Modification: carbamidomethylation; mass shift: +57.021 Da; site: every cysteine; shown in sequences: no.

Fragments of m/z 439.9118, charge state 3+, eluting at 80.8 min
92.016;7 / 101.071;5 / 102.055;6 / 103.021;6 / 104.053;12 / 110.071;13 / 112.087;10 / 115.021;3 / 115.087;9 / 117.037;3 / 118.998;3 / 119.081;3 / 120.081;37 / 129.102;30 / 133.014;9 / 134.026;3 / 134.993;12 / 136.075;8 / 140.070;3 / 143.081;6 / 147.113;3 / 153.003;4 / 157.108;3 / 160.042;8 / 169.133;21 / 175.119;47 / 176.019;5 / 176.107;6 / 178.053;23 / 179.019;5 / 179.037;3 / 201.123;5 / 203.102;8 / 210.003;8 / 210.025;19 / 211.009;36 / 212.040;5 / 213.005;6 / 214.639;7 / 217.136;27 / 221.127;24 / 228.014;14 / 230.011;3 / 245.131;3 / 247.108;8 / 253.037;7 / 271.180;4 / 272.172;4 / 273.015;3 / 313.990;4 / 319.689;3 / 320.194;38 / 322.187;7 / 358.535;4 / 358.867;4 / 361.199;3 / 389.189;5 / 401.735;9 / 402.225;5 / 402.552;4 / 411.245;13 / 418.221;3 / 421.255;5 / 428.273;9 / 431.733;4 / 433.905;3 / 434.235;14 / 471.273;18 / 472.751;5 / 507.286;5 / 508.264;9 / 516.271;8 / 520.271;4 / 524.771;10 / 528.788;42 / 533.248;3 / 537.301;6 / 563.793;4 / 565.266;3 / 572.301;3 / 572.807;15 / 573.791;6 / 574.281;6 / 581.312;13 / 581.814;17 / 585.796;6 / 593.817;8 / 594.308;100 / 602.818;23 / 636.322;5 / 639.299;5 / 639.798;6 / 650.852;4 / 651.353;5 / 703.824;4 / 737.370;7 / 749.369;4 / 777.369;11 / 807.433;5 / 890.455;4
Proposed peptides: {"IMDRFNLPRR": 0.99}
Calculated mass: 1316.7136 Da | Precursor mass error: +0.0 ppm | Share of listed intensity explained: 47% | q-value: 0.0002 | Precursor neutral mass: 1316.714 Da | Order not fixed by the main ion series: F5-N6, P8-R9
Ions assigned:
imm. M	104.053
imm. R-17	112.087
imm. F	120.081
y1-18	157.108
y1	175.119
y3^2+	214.639
a2	217.136
b2	245.131
y4^2+	271.180
y5-17^2+	319.689
y7^3+	320.194
y8^3+	358.535
y8^3+ iso1	358.867
b6^2+	389.189
y6^2+	401.735
y3-17	411.245
internal RFN	418.221
y3	428.273
precursor-18^3+	433.905
precursor-17^3+	434.235
y7-17^2+	471.273
y8-17^2+	528.788
internal DRFN	533.248
y8^2+	537.301
b9-17^2+	563.793
b9^2+	572.301
y9-18^2+	593.817
y9-17^2+	594.308
y9^2+	602.818
a6	749.369
b6	777.369
b7	890.455

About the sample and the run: The study covers Homo sapiens and Mus musculus. The protease used was trypsin. The measurements were made on Q Exactive.